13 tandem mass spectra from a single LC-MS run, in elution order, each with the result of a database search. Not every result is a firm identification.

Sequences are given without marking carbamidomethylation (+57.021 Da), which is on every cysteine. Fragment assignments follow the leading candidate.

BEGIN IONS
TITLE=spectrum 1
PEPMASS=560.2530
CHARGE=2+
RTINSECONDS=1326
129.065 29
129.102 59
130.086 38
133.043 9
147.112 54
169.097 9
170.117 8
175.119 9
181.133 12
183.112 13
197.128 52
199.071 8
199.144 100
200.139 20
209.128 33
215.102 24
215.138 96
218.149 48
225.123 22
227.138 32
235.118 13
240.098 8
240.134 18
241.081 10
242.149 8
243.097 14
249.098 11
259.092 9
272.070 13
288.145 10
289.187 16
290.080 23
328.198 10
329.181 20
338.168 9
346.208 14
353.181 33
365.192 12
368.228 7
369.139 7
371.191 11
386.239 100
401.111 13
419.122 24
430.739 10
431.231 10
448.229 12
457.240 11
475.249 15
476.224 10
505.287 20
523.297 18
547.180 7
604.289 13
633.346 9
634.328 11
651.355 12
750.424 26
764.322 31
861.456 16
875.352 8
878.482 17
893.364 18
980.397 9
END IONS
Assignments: 147.112 is y1, 218.149 is y2, 346.208 is y3, 475.249 is y4, 604.289 is y5, 764.322 is y6, 893.364 is y7, 980.397 is y8, 227.138 is b2, 129.102 is y1-H2O, 130.086 is y1-NH3, 200.139 is y2-H2O, 328.198 is y3-H2O, 329.181 is y3-NH3, 457.240 is y4-H2O, 875.352 is y7-H2O, 209.128 is b2-H2O, 338.168 is b3-H2O, 199.144 is a2, 401.111 is int ECE-H2O, 419.122 is int ECE, 547.180 is int CEEQ, 133.043 is imm. C(cam)
First choice: [+26.0157]-LSECEEQAK (90%)
Bonds covered: 8 of 8

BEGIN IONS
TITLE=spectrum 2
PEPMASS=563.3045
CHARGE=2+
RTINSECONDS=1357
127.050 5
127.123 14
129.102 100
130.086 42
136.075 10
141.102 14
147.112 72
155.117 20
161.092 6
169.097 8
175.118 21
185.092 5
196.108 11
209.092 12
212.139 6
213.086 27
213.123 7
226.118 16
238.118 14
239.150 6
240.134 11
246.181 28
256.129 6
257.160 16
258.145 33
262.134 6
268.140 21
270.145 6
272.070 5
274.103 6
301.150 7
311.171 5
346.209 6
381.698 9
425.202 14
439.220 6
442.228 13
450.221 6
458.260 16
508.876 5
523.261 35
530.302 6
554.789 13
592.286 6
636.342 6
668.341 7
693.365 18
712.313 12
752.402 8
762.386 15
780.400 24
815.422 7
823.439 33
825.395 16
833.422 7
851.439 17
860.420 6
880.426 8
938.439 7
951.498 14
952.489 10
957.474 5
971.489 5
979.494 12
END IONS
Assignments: 147.112 is y1, 346.209 is y3, 815.422 is y8, 523.261 is b4, 636.342 is b5, 693.365 is b6, 780.400 is b7, 851.439 is b8, 979.494 is b9, 129.102 is y1-H2O, 130.086 is y1-NH3, 257.160 is y2-H2O, 258.145 is y2-NH3, 762.386 is b7-H2O, 381.698 is b7-H2O²⁺, 833.422 is b8-H2O, 752.402 is a7, 823.439 is a8, 951.498 is a9, 554.789 is precursor-NH3²⁺
First choice: [+26.0157]-QRPDLGSAQK (85%)
Bonds covered: 7 of 9

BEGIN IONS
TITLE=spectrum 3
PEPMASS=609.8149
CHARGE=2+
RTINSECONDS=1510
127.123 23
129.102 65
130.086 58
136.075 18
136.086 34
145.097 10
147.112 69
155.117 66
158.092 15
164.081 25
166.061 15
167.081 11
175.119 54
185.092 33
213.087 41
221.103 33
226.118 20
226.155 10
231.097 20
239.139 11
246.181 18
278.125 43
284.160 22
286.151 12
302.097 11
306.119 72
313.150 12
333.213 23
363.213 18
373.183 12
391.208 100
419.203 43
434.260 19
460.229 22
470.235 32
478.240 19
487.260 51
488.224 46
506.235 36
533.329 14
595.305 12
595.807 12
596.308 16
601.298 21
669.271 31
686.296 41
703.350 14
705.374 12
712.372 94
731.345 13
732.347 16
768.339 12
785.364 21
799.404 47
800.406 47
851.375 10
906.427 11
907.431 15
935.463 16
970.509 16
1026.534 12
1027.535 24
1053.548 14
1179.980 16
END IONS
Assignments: 147.112 is y1, 246.181 is y2, 333.213 is y3, 434.260 is y4, 533.329 is y5, 705.374 is y7, 935.463 is y9, 155.117 is b1, 284.160 is b2, 686.296 is b6, 785.364 is b7, 129.102 is y1-H2O, 130.086 is y1-NH3, 669.271 is b6-NH3, 768.339 is b7-NH3, 127.123 is a1, 601.298 is precursor-NH3²⁺, 302.097 is int EGD
First choice: [+26.0157]-KETEGDVTSVK (85%)
Bonds covered: 8 of 10

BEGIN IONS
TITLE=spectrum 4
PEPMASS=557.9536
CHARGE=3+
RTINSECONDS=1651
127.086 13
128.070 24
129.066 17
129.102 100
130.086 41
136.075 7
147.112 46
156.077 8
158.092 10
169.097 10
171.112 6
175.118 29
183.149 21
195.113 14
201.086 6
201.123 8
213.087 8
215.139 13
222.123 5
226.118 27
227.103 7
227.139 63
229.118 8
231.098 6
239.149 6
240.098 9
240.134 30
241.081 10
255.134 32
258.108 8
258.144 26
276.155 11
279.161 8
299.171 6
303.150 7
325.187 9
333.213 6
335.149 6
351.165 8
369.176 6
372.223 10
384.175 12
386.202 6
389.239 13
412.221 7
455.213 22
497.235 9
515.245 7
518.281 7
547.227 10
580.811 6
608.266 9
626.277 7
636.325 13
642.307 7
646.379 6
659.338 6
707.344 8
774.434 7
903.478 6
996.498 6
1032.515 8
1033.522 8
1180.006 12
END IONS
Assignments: 147.112 is y1, 276.155 is y2, 389.239 is y3, 518.281 is y4, 646.379 is y5, 774.434 is y6, 903.478 is y7, 1032.515 is y8, 580.811 is y9²⁺, 255.134 is b2, 384.175 is b3, 642.307 is b10²⁺, 129.102 is y1-H2O, 130.086 is y1-NH3, 258.144 is y2-H2O, 636.325 is y10-NH3²⁺, 227.139 is a2, 386.202 is int EQK, 515.245 is int EEQK, 1033.522 is y8 iso1
First choice: [+26.0157]-VEEQKEEQKELEK (85%)
Bonds covered: 11 of 12

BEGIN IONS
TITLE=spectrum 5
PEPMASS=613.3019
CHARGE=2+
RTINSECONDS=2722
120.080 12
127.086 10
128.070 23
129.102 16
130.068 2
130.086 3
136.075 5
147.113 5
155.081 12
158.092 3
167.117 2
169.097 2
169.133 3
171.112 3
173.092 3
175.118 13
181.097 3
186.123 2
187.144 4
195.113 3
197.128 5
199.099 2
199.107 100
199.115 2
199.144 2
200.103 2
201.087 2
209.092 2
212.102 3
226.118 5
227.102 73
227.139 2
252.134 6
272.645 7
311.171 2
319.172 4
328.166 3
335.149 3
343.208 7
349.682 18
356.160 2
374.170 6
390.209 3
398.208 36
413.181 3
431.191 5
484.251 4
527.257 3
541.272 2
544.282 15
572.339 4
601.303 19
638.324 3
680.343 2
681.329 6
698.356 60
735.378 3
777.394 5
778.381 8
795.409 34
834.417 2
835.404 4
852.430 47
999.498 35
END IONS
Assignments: 175.118 is y1, 319.172 is y3, 390.209 is y4, 544.282 is y6, 272.645 is y6²⁺, 601.303 is y7, 698.356 is y8, 349.682 is y8²⁺, 795.409 is y9, 398.208 is y9²⁺, 852.430 is y10, 999.498 is y11, 227.102 is b2, 374.170 is b3, 431.191 is b4, 158.092 is y1-NH3, 527.257 is y6-NH3, 680.343 is y8-H2O, 681.329 is y8-NH3, 777.394 is y9-H2O, 778.381 is y9-NH3, 834.417 is y10-H2O, 835.404 is y10-NH3, 209.092 is b2-H2O, 356.160 is b3-H2O, 413.181 is b4-H2O, 199.107 is a2, 127.086 is int GP-CO, 155.081 is int GP, 167.117 is int PP-CO, 195.113 is int PP, 212.102 is int GPG, 226.118 is int PGA, 252.134 is int GPP, 120.080 is imm. F
First choice: [+26.0157]-AEFGPPGPGAGSR (85%)
Bonds covered: 9 of 12

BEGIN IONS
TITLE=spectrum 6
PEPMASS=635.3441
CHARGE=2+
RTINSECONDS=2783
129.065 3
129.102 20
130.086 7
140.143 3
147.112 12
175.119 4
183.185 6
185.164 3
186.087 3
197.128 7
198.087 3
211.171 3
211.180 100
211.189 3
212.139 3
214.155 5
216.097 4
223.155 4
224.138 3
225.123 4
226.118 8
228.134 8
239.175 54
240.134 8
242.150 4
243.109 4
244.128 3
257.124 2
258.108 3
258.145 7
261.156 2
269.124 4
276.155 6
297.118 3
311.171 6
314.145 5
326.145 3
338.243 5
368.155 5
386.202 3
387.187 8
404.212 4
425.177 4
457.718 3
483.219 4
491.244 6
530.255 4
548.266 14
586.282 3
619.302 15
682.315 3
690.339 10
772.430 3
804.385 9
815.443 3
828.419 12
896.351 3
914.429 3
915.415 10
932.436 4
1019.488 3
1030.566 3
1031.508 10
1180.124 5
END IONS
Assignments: 147.112 is y1, 276.155 is y2, 404.212 is y3, 491.244 is y4, 548.266 is y5, 619.302 is y6, 690.339 is y7, 804.385 is y8, 932.436 is y9, 1031.508 is y10, 239.175 is b2, 338.243 is b3, 129.102 is y1-H2O, 130.086 is y1-NH3, 258.145 is y2-H2O, 386.202 is y3-H2O, 387.187 is y3-NH3, 530.255 is y5-H2O, 914.429 is y9-H2O, 915.415 is y9-NH3, 457.718 is y9-H2O²⁺, 211.180 is a2, 129.065 is int AG, 186.087 is int NA, 198.087 is int SQ-H2O, 216.097 is int SQ, 228.134 is int VQ, 243.109 is int QN, 257.124 is int NAA, 258.108 is int QE, 314.145 is int QNA
First choice: [+26.0157]-VLVQNAAGSQEK (85%)
Bonds covered: 10 of 11

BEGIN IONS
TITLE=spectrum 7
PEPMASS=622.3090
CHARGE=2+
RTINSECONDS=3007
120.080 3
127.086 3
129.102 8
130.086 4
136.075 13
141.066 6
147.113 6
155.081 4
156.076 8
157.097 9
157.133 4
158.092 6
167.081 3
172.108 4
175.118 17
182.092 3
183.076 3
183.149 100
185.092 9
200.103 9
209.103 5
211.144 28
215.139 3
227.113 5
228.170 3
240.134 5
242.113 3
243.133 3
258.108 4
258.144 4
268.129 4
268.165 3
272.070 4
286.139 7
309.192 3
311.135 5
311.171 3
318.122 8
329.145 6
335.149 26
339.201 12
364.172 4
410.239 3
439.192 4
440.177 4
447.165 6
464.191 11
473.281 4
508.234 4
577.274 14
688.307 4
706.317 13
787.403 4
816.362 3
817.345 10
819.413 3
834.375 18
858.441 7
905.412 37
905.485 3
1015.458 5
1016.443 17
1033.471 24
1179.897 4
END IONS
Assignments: 175.118 is y1, 335.149 is y2, 464.191 is y3, 577.274 is y4, 706.317 is y5, 834.375 is y6, 905.412 is y7, 1033.471 is y8, 211.144 is b2, 339.201 is b3, 410.239 is b4, 158.092 is y1-NH3, 318.122 is y2-NH3, 447.165 is y3-NH3, 688.307 is y5-H2O, 816.362 is y6-H2O, 817.345 is y6-NH3, 1015.458 is y8-H2O, 1016.443 is y8-NH3, 508.234 is y8-H2O²⁺, 183.149 is a2, 172.108 is int QA-CO, 200.103 is int QA, 215.139 is int EI-CO, 243.133 is int EI, 258.108 is int QE, 311.135 is int AQE-H2O, 329.145 is int AQE
First choice: [+26.0157]-ALQAQEIECR (85%)
Bonds covered: 8 of 9

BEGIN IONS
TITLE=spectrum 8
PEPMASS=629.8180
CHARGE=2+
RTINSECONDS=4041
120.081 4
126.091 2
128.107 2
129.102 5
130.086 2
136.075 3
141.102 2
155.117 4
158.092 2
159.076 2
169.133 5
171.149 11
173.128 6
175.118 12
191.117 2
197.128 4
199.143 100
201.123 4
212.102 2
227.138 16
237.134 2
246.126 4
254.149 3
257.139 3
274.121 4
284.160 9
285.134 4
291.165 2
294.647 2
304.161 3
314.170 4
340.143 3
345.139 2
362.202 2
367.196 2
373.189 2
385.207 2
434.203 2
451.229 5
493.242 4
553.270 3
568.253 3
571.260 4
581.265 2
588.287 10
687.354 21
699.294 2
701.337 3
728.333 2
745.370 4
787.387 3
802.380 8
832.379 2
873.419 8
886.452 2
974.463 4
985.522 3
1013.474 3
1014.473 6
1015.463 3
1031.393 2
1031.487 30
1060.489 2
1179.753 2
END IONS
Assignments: none
First choice: not identified

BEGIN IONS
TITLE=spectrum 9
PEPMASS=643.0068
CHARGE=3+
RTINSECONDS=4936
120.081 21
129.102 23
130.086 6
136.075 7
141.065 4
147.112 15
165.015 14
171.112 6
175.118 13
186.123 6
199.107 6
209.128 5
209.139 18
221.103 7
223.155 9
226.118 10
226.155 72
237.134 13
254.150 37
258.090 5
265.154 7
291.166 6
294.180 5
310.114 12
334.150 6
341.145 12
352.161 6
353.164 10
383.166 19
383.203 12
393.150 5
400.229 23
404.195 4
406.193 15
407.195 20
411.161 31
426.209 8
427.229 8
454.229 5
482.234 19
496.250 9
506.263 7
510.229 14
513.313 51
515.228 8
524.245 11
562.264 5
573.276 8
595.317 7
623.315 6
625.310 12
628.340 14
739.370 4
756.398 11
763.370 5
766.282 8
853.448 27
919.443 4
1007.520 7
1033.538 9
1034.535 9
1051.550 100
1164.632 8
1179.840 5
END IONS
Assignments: 175.118 is y1, 400.229 is y3, 513.313 is y4, 628.340 is y5, 756.398 is y6, 853.448 is y7, 427.229 is y7²⁺, 1051.550 is y9, 1164.632 is y10, 141.065 is b1, 254.150 is b2, 763.370 is b7, 383.203 is y3-NH3, 739.370 is y6-NH3, 1033.538 is y9-H2O, 226.155 is a2, 171.112 is int PT-CO, 199.107 is int PT, 226.118 is int PQ, 310.114 is int GDH, 341.145 is int PQD, 411.161 is int TGDH, 454.229 is int PQDL, 1034.535 is y9-H2O iso1
First choice: [+26.0157]-NLVTGDHIPTPQDLPQR (90%)
Bonds covered: 10 of 16

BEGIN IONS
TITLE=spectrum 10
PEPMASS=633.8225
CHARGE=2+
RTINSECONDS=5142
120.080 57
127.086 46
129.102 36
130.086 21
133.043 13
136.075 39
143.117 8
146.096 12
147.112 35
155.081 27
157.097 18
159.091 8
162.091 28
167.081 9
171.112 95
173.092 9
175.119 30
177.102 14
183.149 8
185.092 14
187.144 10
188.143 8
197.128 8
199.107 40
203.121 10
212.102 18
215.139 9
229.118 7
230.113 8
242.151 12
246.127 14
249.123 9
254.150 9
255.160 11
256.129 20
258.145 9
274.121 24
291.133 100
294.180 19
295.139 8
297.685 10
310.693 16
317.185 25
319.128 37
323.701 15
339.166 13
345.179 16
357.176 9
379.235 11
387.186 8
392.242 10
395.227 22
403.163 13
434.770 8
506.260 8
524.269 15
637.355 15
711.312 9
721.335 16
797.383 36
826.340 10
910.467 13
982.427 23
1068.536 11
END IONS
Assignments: 147.112 is y1, 294.180 is y2, 395.227 is y3, 524.269 is y4, 637.355 is y5, 797.383 is y6, 910.467 is y7, 506.260 is y8²⁺, 1068.536 is y9, 199.107 is b2, 256.129 is b3, 357.176 is b4, 129.102 is y1-H2O, 130.086 is y1-NH3, 339.166 is b4-H2O, 171.112 is a2, 212.102 is int AGT-H2O, 230.113 is int AGT, 403.163 is int CLE, 120.080 is imm. F, 133.043 is imm. C(cam)
First choice: [+26.0157]-TAGTICLETFK (80%)

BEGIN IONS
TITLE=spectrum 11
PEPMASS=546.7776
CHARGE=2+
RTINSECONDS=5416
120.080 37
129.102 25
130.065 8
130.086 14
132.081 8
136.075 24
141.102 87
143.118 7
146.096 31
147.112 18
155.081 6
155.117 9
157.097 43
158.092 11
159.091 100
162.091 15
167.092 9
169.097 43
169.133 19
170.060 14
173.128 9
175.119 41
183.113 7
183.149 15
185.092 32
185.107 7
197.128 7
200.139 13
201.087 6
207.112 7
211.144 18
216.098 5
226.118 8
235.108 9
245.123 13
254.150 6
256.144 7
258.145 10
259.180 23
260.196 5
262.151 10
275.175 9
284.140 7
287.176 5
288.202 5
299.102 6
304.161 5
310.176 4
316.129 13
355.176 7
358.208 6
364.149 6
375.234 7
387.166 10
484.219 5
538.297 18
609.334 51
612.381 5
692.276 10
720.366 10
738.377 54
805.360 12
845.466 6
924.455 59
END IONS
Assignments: 175.119 is y1, 262.151 is y2, 375.234 is y3, 538.297 is y4, 609.334 is y5, 738.377 is y6, 924.455 is y7, 169.097 is b2, 355.176 is b3, 484.219 is b4, 158.092 is y1-NH3, 245.123 is y2-NH3, 358.208 is y3-NH3, 720.366 is y6-H2O, 141.102 is a2, 201.087 is int EA, 207.112 is int AY-CO, 235.108 is int AY, 316.129 is int WE, 364.149 is int EAY, 387.166 is int AWE, 136.075 is imm. Y, 159.091 is imm. W
First choice: [+26.0157]-AAWEAYLSR (85%)
Bonds covered: 7 of 8

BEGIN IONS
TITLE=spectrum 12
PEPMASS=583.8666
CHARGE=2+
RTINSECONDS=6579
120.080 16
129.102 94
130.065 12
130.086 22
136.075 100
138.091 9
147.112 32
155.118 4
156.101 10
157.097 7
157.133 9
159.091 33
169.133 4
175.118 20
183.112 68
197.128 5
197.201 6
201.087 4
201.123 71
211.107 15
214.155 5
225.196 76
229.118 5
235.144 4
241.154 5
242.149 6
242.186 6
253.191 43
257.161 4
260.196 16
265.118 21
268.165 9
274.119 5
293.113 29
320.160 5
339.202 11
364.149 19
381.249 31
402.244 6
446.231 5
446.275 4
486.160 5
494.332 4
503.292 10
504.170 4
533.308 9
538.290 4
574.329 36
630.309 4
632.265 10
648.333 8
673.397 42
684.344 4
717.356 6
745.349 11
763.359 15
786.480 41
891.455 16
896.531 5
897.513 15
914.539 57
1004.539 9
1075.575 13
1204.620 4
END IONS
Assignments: 175.118 is y1, 402.244 is y4, 503.292 is y5, 574.329 is y6, 673.397 is y7, 786.480 is y8, 914.539 is y9, 253.191 is b2, 381.249 is b3, 494.332 is b4, 257.161 is y2-NH3, 896.531 is y9-H2O, 897.513 is y9-NH3, 225.196 is a2
First choice: [+26.0157]-ILQLVATGAVR (70%)

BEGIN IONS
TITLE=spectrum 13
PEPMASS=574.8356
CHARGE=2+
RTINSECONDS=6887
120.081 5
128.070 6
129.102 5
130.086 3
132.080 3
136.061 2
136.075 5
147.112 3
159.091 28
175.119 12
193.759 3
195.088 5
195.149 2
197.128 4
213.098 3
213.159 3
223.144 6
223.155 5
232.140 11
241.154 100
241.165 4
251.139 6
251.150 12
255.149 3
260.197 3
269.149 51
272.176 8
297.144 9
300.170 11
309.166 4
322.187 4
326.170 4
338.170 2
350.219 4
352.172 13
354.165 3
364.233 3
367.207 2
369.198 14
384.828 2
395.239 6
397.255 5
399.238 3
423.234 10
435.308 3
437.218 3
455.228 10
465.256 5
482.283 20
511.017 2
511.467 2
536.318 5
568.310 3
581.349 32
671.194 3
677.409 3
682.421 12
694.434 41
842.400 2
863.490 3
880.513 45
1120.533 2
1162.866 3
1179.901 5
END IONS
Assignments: 175.119 is y1, 232.140 is y2, 369.198 is y3, 482.283 is y4, 581.349 is y5, 694.434 is y6, 880.513 is y7, 269.149 is b2, 455.228 is b3, 568.310 is b4, 352.172 is y3-NH3, 465.256 is y4-NH3, 677.409 is y6-NH3, 863.490 is y7-NH3, 251.139 is b2-H2O, 437.218 is b3-H2O, 128.070 is a1, 241.154 is a2, 195.088 is int HG, 213.159 is int LV, 223.155 is int IH-CO, 251.150 is int IH, 272.176 is int LW-CO, 300.170 is int LW, 350.219 is int VIH, 399.238 is int WLV, 159.091 is imm. W
First choice: [+26.0157]-ELWLVIHGR (85%)
Bonds covered: 7 of 8

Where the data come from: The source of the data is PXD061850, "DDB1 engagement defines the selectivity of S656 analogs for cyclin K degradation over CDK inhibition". The sample derives from Homo sapiens. Protease for the digest: trypsin. Acquisition: HCD on Q Exactive HF.